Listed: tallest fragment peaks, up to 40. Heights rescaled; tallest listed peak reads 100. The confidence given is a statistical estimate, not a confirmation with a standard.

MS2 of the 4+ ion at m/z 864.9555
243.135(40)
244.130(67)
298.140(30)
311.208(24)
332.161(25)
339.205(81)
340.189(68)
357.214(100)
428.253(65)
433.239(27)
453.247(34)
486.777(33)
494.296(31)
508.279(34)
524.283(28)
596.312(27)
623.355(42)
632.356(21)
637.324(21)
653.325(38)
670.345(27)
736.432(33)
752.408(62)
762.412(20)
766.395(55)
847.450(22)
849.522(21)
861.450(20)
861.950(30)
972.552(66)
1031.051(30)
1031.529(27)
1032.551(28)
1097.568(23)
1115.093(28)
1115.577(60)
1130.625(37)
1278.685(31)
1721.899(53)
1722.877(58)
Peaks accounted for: y4 433.239 | y6 +SK[+114.0429] 762.412 | y8 +PI 972.552 | y8 2+ 486.777 | y10 +GT 1130.625 | y15 1721.899 | y15 2+ 861.450 | y18 2+ +PEL 1031.051 | y20 2+ +PA 1115.093 | b2 +IE 243.135 | b6 653.325 | b7 +I 766.395 | b10 +VYS 1115.577 | b8-H2O 847.450 | b10-H2O 1097.568 | int APE 298.140 | int PEL 340.189 | int PSPIV 494.296 | int PAPEL 508.279 | int PELPEA 637.324 | y15 2+ isotope 861.950
Interpretation: IEEPSPIVYSLPAPELPEAFFGTPISK[+114.0429]ASQK (good, 85%)
Modified residues: a diglycine remnant of ubiquitin on K27; Elemental formula: C160H246N36O49; Intensity explained: 49%; Bonds covered: 11 of 30; Residues the ladder does not order: I1-E2, E3-P6, V8-S10, P12-A13, P14-L16, P17-F21, G22-T23, P24-I25, S26-K27, A28-K31

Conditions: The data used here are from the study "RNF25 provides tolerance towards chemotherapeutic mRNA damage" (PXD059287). Sample: Homo sapiens. The sample: strain: HAP1; material: cells; dose: 5 µM; time: 4 hours; extract: diGly (ubiquitin remnant) peptide enrichment. The sample was digested using trypsin. Spectra from Q Exactive Plus, fragmentation method HCD.